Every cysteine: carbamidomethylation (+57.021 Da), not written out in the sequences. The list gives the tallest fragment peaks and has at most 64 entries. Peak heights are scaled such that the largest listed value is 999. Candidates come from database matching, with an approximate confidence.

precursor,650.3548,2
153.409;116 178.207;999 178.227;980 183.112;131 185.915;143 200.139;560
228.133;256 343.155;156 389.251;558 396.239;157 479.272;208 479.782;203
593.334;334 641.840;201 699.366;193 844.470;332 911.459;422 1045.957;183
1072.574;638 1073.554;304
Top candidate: NLDISRPDK(+114.04)K
Conf.: moderate, 80%
Next best: NLDISRPDKK(+114.04) (very weak, 20%)
Protein match: Dolichyl-diphosphooligosaccharide--protein glycosyltransferase subunit STT3A (STT3A, P46977)
Species: Homo sapiens
Precursor neutral mass: 1298.695 Da
Interpreted peaks for the first candidate:
- 200.139: a2
- 228.133: b2
- 343.155: b3
- 389.251: y2
- 479.272: y7(2+)
- 593.334: y9(2+)
- 641.840: precursor-17(2+)
- 699.366: b6
- 844.470: y6
- 911.459: b8
- 1072.574: y8

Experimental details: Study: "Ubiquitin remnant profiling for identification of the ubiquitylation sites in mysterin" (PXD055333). Taxonomy: Homo sapiens. The sample: strain: HEK293T; material: cells; genotype: mysterin RZ finger mutant (H4509A) overexpression; extract: K-ε-GG ubiquitin remnant peptide enrichment. Digestion: trypsin. MS/MS on Orbitrap Fusion Lumos, fragmentation by HCD.